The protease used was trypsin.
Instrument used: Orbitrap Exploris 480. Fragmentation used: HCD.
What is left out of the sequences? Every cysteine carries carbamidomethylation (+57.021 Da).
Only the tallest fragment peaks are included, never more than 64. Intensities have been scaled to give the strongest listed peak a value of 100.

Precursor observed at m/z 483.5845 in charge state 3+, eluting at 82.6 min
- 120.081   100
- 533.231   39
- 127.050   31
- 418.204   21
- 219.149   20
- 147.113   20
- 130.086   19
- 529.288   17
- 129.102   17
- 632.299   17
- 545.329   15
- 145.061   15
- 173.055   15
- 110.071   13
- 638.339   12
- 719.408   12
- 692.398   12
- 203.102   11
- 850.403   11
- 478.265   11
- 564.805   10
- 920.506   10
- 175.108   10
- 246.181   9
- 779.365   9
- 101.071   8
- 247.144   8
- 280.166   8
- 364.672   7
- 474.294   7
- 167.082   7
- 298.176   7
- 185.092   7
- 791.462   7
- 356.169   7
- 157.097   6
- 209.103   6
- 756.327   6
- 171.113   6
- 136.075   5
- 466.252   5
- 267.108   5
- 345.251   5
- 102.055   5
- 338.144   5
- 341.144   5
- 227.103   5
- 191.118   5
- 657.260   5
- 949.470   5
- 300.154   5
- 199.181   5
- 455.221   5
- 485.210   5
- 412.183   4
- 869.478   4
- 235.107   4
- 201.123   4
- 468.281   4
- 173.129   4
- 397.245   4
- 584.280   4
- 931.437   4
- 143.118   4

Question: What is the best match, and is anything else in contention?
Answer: {"TTPSIVAFVDGGER": "firm, 99%"}

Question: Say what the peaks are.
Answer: {"418.204": "y4", "533.231": "y5", "632.299": "y6", "779.365": "y7", "850.403": "y8", "949.470": "y9", "203.102": "b2", "300.154": "b3", "185.092": "b2-H2O", "175.108": "a2", "280.166": "internal PSI-H2O", "298.176": "internal PSI", "397.245": "internal PSIV", "468.281": "internal PSIVA", "102.055": "imm E", "120.081": "imm F"}
Probable second peptide in the scan: GDFAHEVFAEVVK (3+), giving y1 147.113, b2 173.055, y2 246.181, y3 345.251, y4 474.294, y5 545.329, b6 657.260, y6 692.398, b7 756.327, y7 791.462, y8 920.506